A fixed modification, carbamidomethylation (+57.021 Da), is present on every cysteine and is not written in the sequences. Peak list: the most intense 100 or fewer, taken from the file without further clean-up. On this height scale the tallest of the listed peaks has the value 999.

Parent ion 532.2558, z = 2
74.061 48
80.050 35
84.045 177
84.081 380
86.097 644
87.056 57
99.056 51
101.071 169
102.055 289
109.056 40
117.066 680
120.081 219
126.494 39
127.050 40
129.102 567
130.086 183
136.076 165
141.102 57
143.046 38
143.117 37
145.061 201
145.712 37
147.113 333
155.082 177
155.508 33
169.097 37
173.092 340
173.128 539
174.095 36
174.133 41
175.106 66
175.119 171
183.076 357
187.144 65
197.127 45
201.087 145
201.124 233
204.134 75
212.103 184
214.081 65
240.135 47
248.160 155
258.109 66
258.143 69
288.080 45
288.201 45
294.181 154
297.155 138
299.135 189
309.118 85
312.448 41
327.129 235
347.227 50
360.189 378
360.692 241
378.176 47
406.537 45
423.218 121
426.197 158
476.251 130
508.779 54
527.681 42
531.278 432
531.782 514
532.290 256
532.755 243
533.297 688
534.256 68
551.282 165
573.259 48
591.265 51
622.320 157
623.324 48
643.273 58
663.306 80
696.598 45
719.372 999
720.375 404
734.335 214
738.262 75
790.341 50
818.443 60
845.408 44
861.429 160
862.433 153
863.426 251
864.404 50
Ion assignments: 147.113 y1 +K | 294.181 y2 +F | 551.282 y4 +QE | 622.320 y5 +A | 719.372 y6 +P | 360.189 y6^2+ | 863.426 y8 +GS | 201.087 b2 +EA | 258.109 b3 +G | 129.102 y1-H2O | 130.086 y1-NH3 | 534.256 y4-NH3 | 845.408 y8-H2O | 183.076 b2-H2O | 327.129 b4-H2O | 102.055 a1 | 173.092 a2 | 297.155 internal-PAQ | 426.197 internal-PAQE | 84.045 imm(E-H2O) | 84.081 imm(K-NH3) | 101.071 imm(Q) | 120.081 imm(F) | 174.095 a2 13C | 360.692 y6^2+ 13C | 623.324 y5 13C | 720.375 y6 13C
Peptide call: EAGSPAQEFK (very strong, 99%)
Modifications: none
Share of listed intensity explained: 45%
Bonds covered: 7 of 9
Source protein: Protein PRRC2B (PRRC2B, Q5JSZ5)
Residues: 610-619

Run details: Sample from Homo sapiens. Sample details: run type: fraction series; strain: MHCC97H; material: cells; health: hepatocellular carcinoma; method: Q Exactive, data-dependent LC-MS/MS; fraction: fraction 15. Acquired with HCD fragmentation.